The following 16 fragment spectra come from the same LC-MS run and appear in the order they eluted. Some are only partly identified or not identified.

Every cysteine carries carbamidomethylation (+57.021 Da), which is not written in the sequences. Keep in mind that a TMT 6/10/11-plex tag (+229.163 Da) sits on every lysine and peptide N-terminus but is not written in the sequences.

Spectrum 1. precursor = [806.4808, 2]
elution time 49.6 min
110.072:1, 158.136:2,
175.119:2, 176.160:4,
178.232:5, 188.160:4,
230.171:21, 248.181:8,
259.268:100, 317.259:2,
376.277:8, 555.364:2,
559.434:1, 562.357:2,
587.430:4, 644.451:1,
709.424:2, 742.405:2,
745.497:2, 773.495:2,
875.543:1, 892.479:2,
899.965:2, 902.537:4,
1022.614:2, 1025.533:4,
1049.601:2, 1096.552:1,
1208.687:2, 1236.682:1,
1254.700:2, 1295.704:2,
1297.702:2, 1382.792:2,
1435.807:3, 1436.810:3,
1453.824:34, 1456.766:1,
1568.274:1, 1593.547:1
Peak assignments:
230.17  tag ion
376.28  y1
559.43  a1
562.36  y2
587.43  b1
644.45  b2
709.42  y3
745.50  a3
773.50  b3
902.54  b4
1049.60  b5
Top candidate: KGEEFWK picked at isotope +1 (very likely, 85%)

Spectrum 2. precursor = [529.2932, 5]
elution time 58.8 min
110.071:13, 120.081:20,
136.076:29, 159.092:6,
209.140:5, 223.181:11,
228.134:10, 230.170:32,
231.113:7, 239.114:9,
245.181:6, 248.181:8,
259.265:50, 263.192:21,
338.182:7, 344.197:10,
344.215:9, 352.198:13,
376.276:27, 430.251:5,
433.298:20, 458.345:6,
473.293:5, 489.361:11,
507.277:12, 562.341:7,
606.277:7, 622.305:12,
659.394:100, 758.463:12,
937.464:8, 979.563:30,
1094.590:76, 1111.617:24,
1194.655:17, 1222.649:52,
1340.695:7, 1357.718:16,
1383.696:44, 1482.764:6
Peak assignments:
110.07  imm. H
120.08  imm. F
136.08  imm. Y
230.17  tag ion
239.11  int TH
338.18  int THV
344.22  b1
352.20  int LTH
376.28  y1
433.30  y2
473.29  int DK
507.28  b2
562.34  y3
622.31  b3
659.39  y4
758.46  y5
979.56  b4
1094.59  b5
1194.66  a6
1222.65  b6
Top candidate: NYDKDQYFLTHVPEGK picked at isotope +1 (near certain, 99%)

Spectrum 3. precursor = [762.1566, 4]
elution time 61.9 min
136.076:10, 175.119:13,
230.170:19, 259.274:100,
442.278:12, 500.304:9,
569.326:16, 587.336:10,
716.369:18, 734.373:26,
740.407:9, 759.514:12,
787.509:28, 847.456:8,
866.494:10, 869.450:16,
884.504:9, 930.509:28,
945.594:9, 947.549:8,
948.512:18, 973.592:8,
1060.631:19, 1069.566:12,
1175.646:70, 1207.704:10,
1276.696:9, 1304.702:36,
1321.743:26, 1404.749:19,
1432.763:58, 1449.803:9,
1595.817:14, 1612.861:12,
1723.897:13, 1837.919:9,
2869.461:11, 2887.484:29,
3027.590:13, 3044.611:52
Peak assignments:
136.08  imm. Y
175.12  y1
230.17  tag ion
759.51  a3
787.51  b3
930.51  y6-NH3
945.59  a4
947.55  y6
973.59  b4
1060.63  b5
1175.65  b6
1207.70  y8
1276.70  a7
1304.70  b7
1321.74  y9
1404.75  a8
1432.76  b8
1449.80  y10
1595.82  b9
1612.86  y11
1723.90  b10
1837.92  b11
3044.61  parent
Top candidate: KAEWSDEQYQNFINAETKR picked at isotope +1 (near certain, 99%)

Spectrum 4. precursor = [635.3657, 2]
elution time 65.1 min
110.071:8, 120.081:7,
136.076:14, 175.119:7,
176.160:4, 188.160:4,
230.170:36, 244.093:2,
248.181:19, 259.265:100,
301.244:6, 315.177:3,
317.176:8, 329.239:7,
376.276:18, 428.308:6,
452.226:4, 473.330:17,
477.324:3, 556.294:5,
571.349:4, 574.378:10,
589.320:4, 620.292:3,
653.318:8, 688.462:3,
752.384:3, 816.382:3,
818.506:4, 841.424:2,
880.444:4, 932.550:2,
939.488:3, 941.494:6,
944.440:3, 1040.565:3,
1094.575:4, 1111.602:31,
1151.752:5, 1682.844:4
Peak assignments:
120.08  imm. F
136.08  imm. Y
175.12  y1
230.17  tag ion
301.24  a1
329.24  b1
428.31  b2
452.23  y3
688.46  b4
841.42  y6
Top candidate: VVFLENYR picked at isotope +1 (toss-up, 60%)

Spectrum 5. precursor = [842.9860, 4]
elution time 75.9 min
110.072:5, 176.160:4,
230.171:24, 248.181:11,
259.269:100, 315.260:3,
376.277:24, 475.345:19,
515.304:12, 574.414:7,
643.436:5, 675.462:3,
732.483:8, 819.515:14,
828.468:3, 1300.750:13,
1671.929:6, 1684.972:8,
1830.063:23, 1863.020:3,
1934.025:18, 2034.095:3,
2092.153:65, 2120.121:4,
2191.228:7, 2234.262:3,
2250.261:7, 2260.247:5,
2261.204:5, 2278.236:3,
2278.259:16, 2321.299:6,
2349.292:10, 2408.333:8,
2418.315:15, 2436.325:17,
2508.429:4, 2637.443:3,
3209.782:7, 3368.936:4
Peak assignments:
230.17  tag ion
376.28  y1
475.35  y2
515.30  b3
574.41  y3
675.46  y4
732.48  y5
819.52  y6
828.47  b6
1300.75  b8
1830.06  b11
2092.15  b13
2191.23  b14
2250.26  a15
2260.25  b15-H2O
2278.26  b15
2321.30  a16
2349.29  b16
2408.33  a17
2418.32  b17-H2O
2436.33  b17
Top candidate: GIDLAEKDGKDFDVSASLSGTVVK picked at isotope +1 (near certain, 99%)

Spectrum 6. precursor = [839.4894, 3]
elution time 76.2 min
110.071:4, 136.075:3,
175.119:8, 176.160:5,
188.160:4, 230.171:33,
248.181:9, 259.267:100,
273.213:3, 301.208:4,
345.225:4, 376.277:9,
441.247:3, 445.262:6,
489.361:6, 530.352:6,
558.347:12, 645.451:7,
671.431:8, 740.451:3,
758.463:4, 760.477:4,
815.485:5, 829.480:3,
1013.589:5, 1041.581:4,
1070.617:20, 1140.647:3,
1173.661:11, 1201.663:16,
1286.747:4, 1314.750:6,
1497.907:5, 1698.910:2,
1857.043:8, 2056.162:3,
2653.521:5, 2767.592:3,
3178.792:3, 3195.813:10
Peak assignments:
230.17  tag ion
376.28  y1
489.36  y2
645.45  y4
760.48  y5
1013.59  b7
1070.62  b8
1173.66  a9
1201.66  b9
1286.75  a10
1314.75  b10
Top candidate: LRGELSQGMILAGEADGVLK picked at isotope +1 (very likely, 90%)

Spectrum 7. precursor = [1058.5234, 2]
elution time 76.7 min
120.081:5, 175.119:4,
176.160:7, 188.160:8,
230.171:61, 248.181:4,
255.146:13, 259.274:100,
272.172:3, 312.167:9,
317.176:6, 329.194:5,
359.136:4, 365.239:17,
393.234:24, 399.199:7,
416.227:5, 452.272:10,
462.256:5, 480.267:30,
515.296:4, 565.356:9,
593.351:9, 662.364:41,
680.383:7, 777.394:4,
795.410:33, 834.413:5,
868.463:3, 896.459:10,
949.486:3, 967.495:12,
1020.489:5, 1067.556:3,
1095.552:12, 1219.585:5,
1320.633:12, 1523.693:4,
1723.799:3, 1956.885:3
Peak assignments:
120.08  imm. F
175.12  y1
230.17  tag ion
255.15  y2-NH3
272.17  y2
312.17  y3-NH3
329.19  y3
359.14  int WGD
365.24  a1
393.23  b1
399.20  y4-NH3
416.23  y4
452.27  a2
462.26  b2-H2O
480.27  b2
515.30  y5
565.36  a3
593.35  b3
662.36  y6
680.38  b4
777.39  y7
795.41  b5
834.41  y8
868.46  a6
896.46  b6
949.49  b7-H2O
967.50  b7
1020.49  y9
1067.56  a8
1095.55  b8
1219.59  y11
1320.63  y12
Top candidate: YSISDTAQWGDFVSGPR picked at isotope +1 (near certain, 99%)

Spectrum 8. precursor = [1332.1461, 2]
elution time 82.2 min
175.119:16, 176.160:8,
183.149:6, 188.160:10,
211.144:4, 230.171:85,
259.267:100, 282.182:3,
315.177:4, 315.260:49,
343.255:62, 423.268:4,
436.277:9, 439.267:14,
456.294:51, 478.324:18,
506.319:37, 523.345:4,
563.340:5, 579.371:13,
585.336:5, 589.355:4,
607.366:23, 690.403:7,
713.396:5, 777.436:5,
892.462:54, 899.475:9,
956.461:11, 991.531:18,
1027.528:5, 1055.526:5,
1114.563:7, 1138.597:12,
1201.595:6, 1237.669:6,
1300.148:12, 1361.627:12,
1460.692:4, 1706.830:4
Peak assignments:
175.12  y1
183.15  int PL-CO
211.14  int PL
230.17  tag ion
282.18  int PLA
315.26  a1
343.26  b1
439.27  y4-NH3
456.29  y4
478.32  a2
506.32  b2
579.37  a3
585.34  y5
589.36  b3-H2O
607.37  b3
690.40  b4-CH4SO
713.40  y6
777.44  b5-CH4SO
892.46  b6-CH4SO
899.48  y7
956.46  b6
991.53  b7-CH4SO
1027.53  y8
1055.53  b7
1114.56  y9
1138.60  b8-CH4SO
1201.60  y10
1237.67  b9-CH4SO
1361.63  y11
1460.69  y12
1706.83  y14
Top candidate: LYTM(ox)SDVFVCSSQWQEPLAR picked at isotope +1 (near certain, 99%)

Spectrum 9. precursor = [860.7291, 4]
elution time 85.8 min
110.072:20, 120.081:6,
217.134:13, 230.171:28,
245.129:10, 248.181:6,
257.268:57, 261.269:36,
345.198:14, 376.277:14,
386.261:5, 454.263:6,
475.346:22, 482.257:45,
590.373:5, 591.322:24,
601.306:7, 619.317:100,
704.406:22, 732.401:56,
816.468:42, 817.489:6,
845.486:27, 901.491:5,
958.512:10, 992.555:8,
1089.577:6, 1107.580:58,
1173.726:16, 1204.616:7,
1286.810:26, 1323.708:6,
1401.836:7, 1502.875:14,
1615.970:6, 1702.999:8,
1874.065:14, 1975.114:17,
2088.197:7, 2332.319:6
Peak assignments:
110.07  imm. H
120.08  imm. F
217.13  int PF-CO
230.17  tag ion
245.13  int PF
345.20  b1
376.28  y1
454.26  a2
475.35  y2
482.26  b2
590.37  y3
591.32  a3
601.31  b3-H2O
619.32  b3
704.41  a4
732.40  b4
816.47  y5
817.49  a5
845.49  b5
992.56  b6
1089.58  b7-H2O
1107.58  b7
1173.73  y6
1286.81  y7
1401.84  y8
1502.88  y9
1615.97  y10
1703.00  y11
1874.07  y13
1975.11  y14
2088.20  y15
2332.32  y17
Top candidate: DHHIIFDPFLTGNSLTDIKPEDVK picked at isotope +1 (near certain, 99%)

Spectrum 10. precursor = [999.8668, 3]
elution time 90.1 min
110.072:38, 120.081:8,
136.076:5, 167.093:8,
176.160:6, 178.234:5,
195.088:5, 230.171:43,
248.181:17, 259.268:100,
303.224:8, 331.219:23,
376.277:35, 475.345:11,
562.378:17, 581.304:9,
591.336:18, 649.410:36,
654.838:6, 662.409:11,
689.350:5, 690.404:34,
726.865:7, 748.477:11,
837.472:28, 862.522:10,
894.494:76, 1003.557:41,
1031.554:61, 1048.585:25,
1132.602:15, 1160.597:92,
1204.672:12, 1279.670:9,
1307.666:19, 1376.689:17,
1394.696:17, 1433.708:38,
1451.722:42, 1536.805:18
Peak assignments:
110.07  imm. H
120.08  imm. F
136.08  imm. Y
167.09  int GH-CO
195.09  int GH
230.17  tag ion
303.22  a1
331.22  b1
376.28  y1
475.35  y2
562.38  y3
591.34  b3
649.41  y4
662.41  a4
690.40  b4
748.48  y5
837.47  b5
862.52  y6
894.49  b6
1003.56  a7
1031.55  b7
1048.59  y8
1132.60  a8
1160.60  b8
1204.67  y10
1279.67  a9
1307.67  b9
1376.69  b10-H2O
1394.70  b10
1433.71  b11-H2O
1451.72  b11
Top candidate: TPYVFGHEFSGIVEGVGENVSSVK picked at isotope +1 (near certain, 99%)

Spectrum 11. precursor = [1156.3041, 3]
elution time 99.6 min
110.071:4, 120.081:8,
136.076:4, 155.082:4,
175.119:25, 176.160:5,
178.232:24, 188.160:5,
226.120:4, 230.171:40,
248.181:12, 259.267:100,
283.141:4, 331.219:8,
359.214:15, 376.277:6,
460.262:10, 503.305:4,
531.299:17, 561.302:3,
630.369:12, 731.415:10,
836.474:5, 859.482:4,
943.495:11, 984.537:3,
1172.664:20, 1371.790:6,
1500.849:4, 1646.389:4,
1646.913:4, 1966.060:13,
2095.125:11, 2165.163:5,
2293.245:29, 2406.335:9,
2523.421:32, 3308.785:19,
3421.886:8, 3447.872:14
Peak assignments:
175.12  y1
230.17  tag ion
331.22  a1
359.21  b1
460.26  b2
503.31  a3
531.30  b3
561.30  y5
630.37  b4
731.42  b5
943.50  b7
1172.66  y11
1371.79  b9
1966.06  b14
2165.16  y20
2293.25  b17
2406.34  b18
Top candidate: ETAVTPDKAPPREDVIDLVSALQASIDR picked at isotope +2 (very likely, 85%)

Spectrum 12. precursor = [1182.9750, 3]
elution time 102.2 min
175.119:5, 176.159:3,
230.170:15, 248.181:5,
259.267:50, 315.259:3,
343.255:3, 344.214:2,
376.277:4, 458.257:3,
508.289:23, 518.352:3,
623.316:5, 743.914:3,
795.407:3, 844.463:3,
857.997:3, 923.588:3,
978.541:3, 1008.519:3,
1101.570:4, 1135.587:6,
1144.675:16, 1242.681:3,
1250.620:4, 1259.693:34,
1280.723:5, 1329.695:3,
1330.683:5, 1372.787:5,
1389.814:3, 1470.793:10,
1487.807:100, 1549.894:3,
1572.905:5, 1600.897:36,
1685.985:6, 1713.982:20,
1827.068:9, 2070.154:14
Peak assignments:
175.12  y1
230.17  tag ion
344.21  b1
458.26  b2
508.29  y4
623.32  y5
795.41  y7
1008.52  y9
1144.68  b6
1242.68  b7-NH3
1250.62  y11
1259.69  b7
1372.79  b8
1470.79  b9-NH3
1487.81  b9
1572.91  a10
1600.90  b10
1685.99  a11
1713.98  b11
1827.07  b12
2070.15  b15
Top candidate: NNLTKDDIDLLLAGDLLNQNVTAN(deam)YVAR picked at isotope +1 (likely, 80%)

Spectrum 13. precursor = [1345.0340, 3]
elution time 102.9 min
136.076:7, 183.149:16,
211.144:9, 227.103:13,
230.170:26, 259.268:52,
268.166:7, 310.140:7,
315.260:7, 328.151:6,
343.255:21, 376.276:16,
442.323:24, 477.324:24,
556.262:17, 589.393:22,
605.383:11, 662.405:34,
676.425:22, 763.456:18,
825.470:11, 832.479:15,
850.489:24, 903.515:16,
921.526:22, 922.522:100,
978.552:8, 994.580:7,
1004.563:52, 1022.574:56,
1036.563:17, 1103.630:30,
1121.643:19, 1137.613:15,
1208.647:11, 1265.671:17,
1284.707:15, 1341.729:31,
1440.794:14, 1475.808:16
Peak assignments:
136.08  imm. Y
183.15  int PI-CO
211.14  int PI
227.10  int PE
230.17  tag ion
268.17  int PLG
310.14  int PET-H2O
315.26  a1
328.15  int PET
343.26  b1
376.28  y1
442.32  b2
477.32  y2
556.26  int PITED
589.39  b3
605.38  y3
662.41  y4
676.43  b4
763.46  b5
825.47  y5
832.48  b6-H2O
850.49  b6
903.52  b7-H2O
921.53  b7
922.52  y6
994.58  a8
1004.56  b8-H2O
1022.57  b8
1036.56  y7
1103.63  b9-H2O
1121.64  b9
1137.61  y8
1208.65  y9
1265.67  y10
1284.71  b10
1341.73  b11
1440.79  b12
1475.81  y12
Top candidate: IVFSSSATVYGVPETSPITEDFPLGATNPYGQTK picked at isotope +1 (near certain, 99%)

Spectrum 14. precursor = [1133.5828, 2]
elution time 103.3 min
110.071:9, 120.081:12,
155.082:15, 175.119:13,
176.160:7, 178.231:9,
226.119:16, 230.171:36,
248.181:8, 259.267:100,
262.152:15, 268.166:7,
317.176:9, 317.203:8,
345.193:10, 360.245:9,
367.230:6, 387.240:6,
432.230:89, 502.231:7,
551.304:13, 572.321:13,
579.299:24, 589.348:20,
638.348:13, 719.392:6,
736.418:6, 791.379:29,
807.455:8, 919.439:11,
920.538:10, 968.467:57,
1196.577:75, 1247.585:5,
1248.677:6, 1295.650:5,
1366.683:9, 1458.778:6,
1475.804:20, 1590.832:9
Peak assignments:
120.08  imm. F
155.08  int PG
175.12  y1
230.17  tag ion
268.17  int PGI
317.20  b1
432.23  b2
551.30  a3
572.32  y5-NH3
579.30  b3
589.35  y5
719.39  y6-NH3
736.42  y6
791.38  b5
807.46  y7
919.44  b6
920.54  y8
1247.59  b9
1248.68  y11
1458.78  y13-NH3
1475.80  y13
1590.83  y14
Top candidate: SDFPN(deam)QVNN(deam)VLAFPGIFR (likely, 65%) / SDFPN(deam)QVN(deam)NVLAFPGIFR (long shot, 30%)
Positional isomers that this scan does not fully resolve.

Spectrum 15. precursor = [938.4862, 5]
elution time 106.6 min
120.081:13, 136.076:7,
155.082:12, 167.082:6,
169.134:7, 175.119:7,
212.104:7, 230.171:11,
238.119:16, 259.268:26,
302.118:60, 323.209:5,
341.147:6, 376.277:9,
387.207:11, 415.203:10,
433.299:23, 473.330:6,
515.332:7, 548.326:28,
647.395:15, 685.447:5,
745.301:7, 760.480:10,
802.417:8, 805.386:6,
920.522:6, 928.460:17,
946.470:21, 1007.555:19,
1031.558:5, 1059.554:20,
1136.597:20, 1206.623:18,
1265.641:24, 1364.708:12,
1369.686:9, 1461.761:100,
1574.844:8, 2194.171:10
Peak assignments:
120.08  imm. F
136.08  imm. Y
230.17  tag ion
341.15  int PEN
376.28  y1
433.30  y2
548.33  y3
647.40  y4
760.48  y5
802.42  b5
928.46  b7-H2O
946.47  b7
1007.56  y17-H2O 2+
1031.56  a8
1059.55  b8
1206.62  b9
1369.69  b10
Top candidate: TINEDGSLFYPSAPENPSPSLPNPSIVPAFCGETILVN(deam)GK (very likely, 90%)

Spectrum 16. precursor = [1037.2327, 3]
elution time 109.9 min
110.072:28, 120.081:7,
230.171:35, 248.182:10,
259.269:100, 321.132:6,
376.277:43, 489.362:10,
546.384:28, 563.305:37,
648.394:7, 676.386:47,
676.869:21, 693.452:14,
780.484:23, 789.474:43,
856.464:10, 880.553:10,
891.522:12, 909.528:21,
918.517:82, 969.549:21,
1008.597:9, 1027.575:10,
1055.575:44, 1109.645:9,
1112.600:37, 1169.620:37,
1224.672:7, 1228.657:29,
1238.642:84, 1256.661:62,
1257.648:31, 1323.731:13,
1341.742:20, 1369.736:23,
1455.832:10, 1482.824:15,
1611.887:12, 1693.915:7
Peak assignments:
110.07  imm. H
120.08  imm. F
230.17  tag ion
376.28  y1
489.36  y2
546.38  y3
563.31  b3
648.39  a4
676.39  b4
693.45  y4
780.48  y5
789.47  b5
856.46  b14 2+
891.52  y6-H2O
909.53  y6
918.52  b6
1008.60  y7
1027.58  a7
1055.58  b7
1109.65  y8
1112.60  b8
1169.62  b9
1224.67  y9
1228.66  a10
1238.64  b10-H2O
1256.66  b10
1341.74  a11
1369.74  b11
1482.82  b12
1693.92  b14-H2O
Top candidate: GFEIIEHGGSLIQTTADTVESFGIK picked at isotope +2 (near certain, 99%)

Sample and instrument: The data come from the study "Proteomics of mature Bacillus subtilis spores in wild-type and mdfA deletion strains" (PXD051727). Sample source (organism): Bacillus subtilis PY79. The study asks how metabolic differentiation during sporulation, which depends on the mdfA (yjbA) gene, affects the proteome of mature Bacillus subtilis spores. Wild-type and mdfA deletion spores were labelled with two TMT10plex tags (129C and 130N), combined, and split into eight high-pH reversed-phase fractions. The sample: strain: PY79; material: mature spores; extract: high pH reversed-phase peptide fraction; fraction: 5. Digestion protease: trypsin. Note that the instrument was Orbitrap Fusion.